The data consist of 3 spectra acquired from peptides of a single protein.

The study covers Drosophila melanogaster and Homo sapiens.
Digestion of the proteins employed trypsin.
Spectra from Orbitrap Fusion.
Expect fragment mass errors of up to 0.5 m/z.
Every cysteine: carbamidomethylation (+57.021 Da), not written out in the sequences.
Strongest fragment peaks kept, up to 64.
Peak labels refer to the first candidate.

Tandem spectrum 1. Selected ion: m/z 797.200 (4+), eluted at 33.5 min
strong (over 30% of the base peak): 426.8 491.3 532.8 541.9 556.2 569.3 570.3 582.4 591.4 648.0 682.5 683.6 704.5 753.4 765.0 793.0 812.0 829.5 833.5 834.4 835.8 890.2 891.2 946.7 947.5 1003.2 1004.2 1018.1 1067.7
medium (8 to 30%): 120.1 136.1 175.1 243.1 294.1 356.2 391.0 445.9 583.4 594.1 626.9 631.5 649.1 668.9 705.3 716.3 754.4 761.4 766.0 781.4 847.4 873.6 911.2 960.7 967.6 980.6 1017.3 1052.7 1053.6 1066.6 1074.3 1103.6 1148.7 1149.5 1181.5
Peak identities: y1 +R (175.1), y5 (569.3), y6 +L (682.5), y7 +A (753.4), y8++ +H (445.9), y9 +Y (1053.6), y11++ +AQ (626.9), y13++ +YL (765.0), y14++ +H (833.5), y14+++ (556.2), y15++ +L (890.2), y16++ +I (946.7), y16+++ (631.5), y18++ +VL (1052.7), y19++ +T (1103.6), b2 +HR (294.1), b6 (781.4), b7++ +A (426.8), b8++ +E (491.3), b9++ +T (541.9), b11++ +VL (648.0), b12++ +I (704.5), b13++ +L (761.4), b14++ +H (829.5), b15++ +Y (911.2), b16++ +L (967.6), b19++ +AQY (1148.7), b20+++ +H (812.0), b21+++ +A (835.8), b3 or b6++ (391.0), b10++ or y10++ (591.4), y17++ or b17++ (1003.2), b10 or y10 (1181.5), prec-H2O++++ (793.0), immonium Y (136.1), y5 iso1 (570.3), y7 iso1 (754.4)
Plausible peptides:
#1 HRPYNLAETVLILHYLAQYHALPIALR	0.99

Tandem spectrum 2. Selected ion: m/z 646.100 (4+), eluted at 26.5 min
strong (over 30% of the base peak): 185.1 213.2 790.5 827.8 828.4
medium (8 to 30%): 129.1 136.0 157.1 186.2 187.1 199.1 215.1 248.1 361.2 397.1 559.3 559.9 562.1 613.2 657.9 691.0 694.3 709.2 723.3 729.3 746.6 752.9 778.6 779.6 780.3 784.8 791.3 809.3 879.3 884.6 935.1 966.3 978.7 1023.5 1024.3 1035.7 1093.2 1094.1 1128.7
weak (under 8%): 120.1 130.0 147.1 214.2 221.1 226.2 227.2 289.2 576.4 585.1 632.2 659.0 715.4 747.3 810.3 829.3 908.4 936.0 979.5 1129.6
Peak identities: y1 +K (147.1), y2 +T (248.1), y3 +L (361.2), y6 +FSV (694.3), y7 +D (809.3), y8 +V (908.4), y9 +D (1023.5), y10++ +K (576.4), y11++ +Y (657.9), y12++ +D (715.4), y13++ +K (779.6), y14++ +P (827.8), y15++ +I (884.6), y16++ +T (935.1), y17++ +S (978.7), y18++ +N (1035.7), y18+++ (691.0), y19++ +D (1093.2), y19+++ (729.3), y20++ +A (1128.7), y20+++ (752.9), y21+++ +L (790.5), b2 +VI (213.2), b4 +LA (397.1), b14++ (780.3), y1-H2O (129.1), y7-H2O (791.3), a2 (185.1), immonium F (120.1), immonium Y (136.0), y7 iso1 (810.3), y9 iso1 (1024.3)
Plausible peptides:
#1 VILADNSTIPKDYKDVDFSVLTK	0.99

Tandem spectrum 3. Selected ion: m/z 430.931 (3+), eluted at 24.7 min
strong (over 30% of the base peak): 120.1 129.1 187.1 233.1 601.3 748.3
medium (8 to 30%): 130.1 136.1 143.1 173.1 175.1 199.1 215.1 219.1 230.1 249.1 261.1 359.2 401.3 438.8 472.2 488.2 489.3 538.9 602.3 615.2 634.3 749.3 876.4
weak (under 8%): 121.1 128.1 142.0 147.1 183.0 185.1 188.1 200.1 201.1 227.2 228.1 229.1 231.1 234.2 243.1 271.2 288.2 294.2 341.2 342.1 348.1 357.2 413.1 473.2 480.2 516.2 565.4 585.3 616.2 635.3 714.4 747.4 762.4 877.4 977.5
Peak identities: y1 +R (175.1), y2 +L (288.2), y3 +I (401.3), y3++ (201.1), y4 +A (472.2), y5 +E (601.3), y6 +F (748.3), y7 +K (876.4), y7++ (438.8), y8 +T (977.5), y8++ (489.3), y9++ +V (538.9), b2 +TI (215.1), y2-NH3 (271.2), y8-H2O++ (480.2), a2 (187.1), immonium F (120.1), y4 iso1 (473.2), y5 iso1 (602.3), y6 iso1 (749.3), y7 iso1 (877.4)
Plausible peptides:
#1 TIVTKFEAILR	0.99

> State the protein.
Uncharacterized protein, isoform D (Dmel\CG31974, M9PDQ9, Drosophila melanogaster).

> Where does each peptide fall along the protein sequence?
HRPYNLAETVLILHYLAQYHALPIALR (155-181), VILADNSTIPKDYKDVDFSVLTK (369-391), TIVTKFEAILR (397-407).

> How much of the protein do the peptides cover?
The peptides cover 61 of the 416 residues, i.e. 15%.